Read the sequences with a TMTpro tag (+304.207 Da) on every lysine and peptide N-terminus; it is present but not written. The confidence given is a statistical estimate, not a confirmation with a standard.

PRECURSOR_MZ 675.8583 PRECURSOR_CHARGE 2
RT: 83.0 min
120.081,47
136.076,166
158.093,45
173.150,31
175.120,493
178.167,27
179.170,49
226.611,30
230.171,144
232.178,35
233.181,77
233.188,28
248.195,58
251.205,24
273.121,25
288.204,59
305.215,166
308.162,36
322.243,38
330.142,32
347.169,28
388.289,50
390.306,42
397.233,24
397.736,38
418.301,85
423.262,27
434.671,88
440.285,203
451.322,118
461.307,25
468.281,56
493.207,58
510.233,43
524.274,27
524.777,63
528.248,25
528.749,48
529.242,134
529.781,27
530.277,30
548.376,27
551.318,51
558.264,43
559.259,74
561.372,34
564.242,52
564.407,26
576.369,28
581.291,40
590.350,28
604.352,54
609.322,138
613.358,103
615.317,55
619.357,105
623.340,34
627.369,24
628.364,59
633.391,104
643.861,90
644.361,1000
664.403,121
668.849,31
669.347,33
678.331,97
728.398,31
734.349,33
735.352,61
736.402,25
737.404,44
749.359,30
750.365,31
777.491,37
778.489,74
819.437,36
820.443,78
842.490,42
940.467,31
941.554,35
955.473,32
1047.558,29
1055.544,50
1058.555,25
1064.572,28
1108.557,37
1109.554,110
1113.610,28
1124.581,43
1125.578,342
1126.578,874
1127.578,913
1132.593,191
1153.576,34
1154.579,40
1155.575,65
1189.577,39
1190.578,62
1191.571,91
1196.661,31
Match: YM(+15.99)LLYGDR, good
Theoretical neutral mass: 1349.6974 Da
Precursor mass error: +3.4 ppm
Bond coverage: 6 of 7
Measured neutral mass: 1349.702 Da
Peak assignments: {"175.120": "y1", "440.285": "a1", "305.215": "cleaved tag", "136.076": "immonium Y", "664.403": "b3-CH4SO", "643.861": "precursor-CH4SO 2+", "493.207": "y4-NH3", "468.281": "b1", "615.317": "b2", "551.318": "b2-CH4SO", "158.093": "y1-NH3", "510.233": "y4", "777.491": "b4-CH4SO", "819.437": "y7-CH4SO", "330.142": "y3-NH3", "728.398": "b3", "347.169": "y3", "273.121": "y2-NH3", "736.402": "y6"}

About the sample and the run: The analysed material came from Mus musculus. Recorded for this sample: run type: fraction series; material: cerebellum; fraction: 20. Digest: trypsin. Fragmentation: HCD; instrument: Orbitrap Exploris 480.